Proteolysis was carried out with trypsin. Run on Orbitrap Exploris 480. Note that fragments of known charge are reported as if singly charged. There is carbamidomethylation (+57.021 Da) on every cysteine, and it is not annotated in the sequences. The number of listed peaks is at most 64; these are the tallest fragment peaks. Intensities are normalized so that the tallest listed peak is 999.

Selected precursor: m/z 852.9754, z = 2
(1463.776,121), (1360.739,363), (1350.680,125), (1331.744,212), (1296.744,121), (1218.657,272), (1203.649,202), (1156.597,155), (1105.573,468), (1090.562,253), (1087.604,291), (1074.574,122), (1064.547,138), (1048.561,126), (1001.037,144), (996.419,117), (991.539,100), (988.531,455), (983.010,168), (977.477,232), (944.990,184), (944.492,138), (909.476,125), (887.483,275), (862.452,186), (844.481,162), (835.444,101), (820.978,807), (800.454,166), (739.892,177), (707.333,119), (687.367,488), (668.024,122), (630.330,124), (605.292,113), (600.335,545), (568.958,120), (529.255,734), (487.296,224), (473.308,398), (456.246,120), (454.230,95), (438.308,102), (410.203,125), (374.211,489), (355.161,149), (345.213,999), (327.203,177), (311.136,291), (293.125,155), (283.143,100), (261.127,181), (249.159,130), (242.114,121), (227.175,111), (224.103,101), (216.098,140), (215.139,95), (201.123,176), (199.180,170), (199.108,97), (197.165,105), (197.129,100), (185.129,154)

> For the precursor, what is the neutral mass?
Applying (m/z − 1.00728) × 2 yields 1703.936 Da.

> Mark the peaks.
327.203	y3-18
345.213	y3
438.308	b4-64
456.246	y4-18
820.978	prec-64(2+)
862.452	y8
977.477	y9
1090.562	y10
1203.649	y11
1296.744	b12-64
1350.680	y12
1360.739	b12
1463.776	y13

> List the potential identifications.
KLLM[Oxidation]LIDSSTLEPTK
Confidence: 0.99

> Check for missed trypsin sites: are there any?
Missed cleavage count: 1; located after K1.